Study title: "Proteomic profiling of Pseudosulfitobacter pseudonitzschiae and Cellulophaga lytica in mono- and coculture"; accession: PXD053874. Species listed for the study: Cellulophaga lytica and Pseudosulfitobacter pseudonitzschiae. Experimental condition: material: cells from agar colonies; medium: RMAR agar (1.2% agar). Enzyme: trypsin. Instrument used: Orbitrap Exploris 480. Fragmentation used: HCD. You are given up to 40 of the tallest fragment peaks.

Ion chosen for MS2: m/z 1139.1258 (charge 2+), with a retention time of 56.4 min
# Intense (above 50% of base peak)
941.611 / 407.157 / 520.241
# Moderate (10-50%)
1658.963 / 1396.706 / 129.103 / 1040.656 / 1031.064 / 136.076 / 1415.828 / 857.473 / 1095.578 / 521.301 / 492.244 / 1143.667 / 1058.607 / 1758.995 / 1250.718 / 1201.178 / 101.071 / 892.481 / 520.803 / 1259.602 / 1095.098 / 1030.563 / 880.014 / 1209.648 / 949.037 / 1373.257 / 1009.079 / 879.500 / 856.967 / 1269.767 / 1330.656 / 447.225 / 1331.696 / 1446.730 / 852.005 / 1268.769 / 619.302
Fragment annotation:
| m/z | ion |
|---|---|
| 941.611 | y8 |
| 1040.656 | y9 +V |
| 1268.769 | y11 +EV |
| 1415.828 | y12 +F |
| 1658.963 | y15 +GDA |
| 879.500 | y16^2 +V |
| 407.157 | b4 |
| 520.241 | b5 +I |
| 619.302 | b6 +V |
| 129.103 | y1-H2O |
| 1095.098 | y20-NH3^2 |
| 492.244 | a5 |
| 136.076 | Y immonium |
| 1269.767 | y11 13C |
Likeliest peptide: ADYGIVGDAFEVVPTLIEKLK - highly likely, 90%
Elemental formula: C106H169N23O32 | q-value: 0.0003 | Taxon: Cellulophaga lytica | Termini: one end was not made by the enzyme